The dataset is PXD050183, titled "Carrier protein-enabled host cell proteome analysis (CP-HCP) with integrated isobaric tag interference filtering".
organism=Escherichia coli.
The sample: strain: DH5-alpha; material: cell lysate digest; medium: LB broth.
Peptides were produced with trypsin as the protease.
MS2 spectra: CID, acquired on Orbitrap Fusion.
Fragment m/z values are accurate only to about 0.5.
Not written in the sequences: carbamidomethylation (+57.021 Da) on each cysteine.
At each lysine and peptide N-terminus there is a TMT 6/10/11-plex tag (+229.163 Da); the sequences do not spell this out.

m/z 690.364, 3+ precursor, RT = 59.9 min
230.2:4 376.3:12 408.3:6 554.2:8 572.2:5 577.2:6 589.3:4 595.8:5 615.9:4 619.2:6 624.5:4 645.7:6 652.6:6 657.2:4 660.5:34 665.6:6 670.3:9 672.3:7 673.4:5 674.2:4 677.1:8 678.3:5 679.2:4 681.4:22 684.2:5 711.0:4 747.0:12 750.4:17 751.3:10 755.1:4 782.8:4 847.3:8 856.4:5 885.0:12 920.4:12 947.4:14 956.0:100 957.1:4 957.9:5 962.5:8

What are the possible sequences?
AFEMGWRPDMSGVK (prob. 0.99)

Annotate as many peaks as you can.
376.3 -> y1, 554.2 -> b7^2, 577.2 -> b3, 660.5 -> b9^2, 672.3 -> y10-H2O^2, 681.4 -> y10^2, 747.0 -> y11^2, 750.4 -> y5, 751.3 -> y5 iso1, 847.3 -> b13^2, 885.0 -> y13^2, 962.5 -> y7

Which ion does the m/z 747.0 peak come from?
That's y11^2 at m/z 747.0, in other words the last 11 residues (MGWRPDMSGVK), charge 2+.

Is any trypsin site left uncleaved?
It has none.

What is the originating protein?
Glutamate synthase [NADPH] small chain (gltD, P09832), residues 130 to 143.